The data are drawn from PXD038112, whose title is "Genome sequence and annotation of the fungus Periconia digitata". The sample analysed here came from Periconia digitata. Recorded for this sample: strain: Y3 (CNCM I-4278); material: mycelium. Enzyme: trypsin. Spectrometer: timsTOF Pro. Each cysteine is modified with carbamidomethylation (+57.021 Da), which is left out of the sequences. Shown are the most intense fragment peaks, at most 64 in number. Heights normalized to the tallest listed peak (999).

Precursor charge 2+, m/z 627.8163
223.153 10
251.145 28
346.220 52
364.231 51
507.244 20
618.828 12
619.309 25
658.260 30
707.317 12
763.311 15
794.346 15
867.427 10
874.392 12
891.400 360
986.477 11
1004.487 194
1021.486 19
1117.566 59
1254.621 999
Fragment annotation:
507.24,y(5)
707.32,y(7)
794.35,y(8)
891.40,y(9)
1004.49,y(10)
1117.57,y(11)
251.15,b(2)
364.23,b(3)
1021.49,b(10)
986.48,y(10)-H2O
346.22,b(3)-H2O
223.15,a(2)
619.31,p-NH3++
1254.62,p
Best candidate: HLIPSAESGESK (99%)
Elemental formula: C53H87N15O20 | Mass error: -5.7 ppm | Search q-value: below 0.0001 | Measured neutral mass: 1253.618 Da